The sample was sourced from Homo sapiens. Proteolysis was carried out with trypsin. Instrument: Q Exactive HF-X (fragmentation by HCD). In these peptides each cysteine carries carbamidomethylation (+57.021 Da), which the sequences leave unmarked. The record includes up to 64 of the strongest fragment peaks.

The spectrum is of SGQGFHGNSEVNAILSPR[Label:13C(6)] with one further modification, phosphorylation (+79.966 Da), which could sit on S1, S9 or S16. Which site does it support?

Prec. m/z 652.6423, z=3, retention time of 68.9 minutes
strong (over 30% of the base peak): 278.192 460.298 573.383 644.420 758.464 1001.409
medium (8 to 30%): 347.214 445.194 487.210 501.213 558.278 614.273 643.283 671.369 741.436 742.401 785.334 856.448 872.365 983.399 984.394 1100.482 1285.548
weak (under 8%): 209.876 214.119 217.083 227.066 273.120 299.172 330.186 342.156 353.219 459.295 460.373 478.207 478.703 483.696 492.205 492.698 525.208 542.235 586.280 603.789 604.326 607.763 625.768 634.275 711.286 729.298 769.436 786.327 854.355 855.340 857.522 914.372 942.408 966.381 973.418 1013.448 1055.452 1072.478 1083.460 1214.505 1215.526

SGQGFHGNSEVNAILS[Phospho]PR[Label:13C(6)], modified at S16. Judged by y4 at 558.278, y5 at 671.369 and b10 at 1001.409, the fit is to S16 and not to S9. Supporting ion data: y4 at 558.278, y5 at 671.369 and b10 at 1001.409. Fit: S16, not S1.

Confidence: 0.99
Peaks accounted for: 214.119 (int. VN), 217.083 (int. SE), 273.120 (b3), 278.192 (y2), 299.172 (int. NAI), 342.156 (int. GFH), 347.214 (y3-98), 445.194 (y3), 460.298 (y4-98), 492.205 (b10-18^2), 492.698 (b10-17^2), 501.213 (b10^2), 542.235 (b11-17^2), 558.278 (y4), 573.383 (y5-98), 586.280 (a6), 607.763 (b12^2), 614.273 (b6), 634.275 (b13-18^2), 643.283 (b13^2), 644.420 (y6-98), 671.369 (y5), 742.401 (y6), 758.464 (y7-98), 785.334 (b8), 854.355 (b9-18), 855.340 (b9-17), 856.448 (y7), 857.522 (y8-98), 872.365 (b9), 973.418 (a10), 983.399 (b10-18), 984.394 (b10-17), 1001.409 (b10), 1072.478 (a11), 1083.460 (b11-17), 1100.482 (b11), 1214.505 (b12), 1285.548 (b13)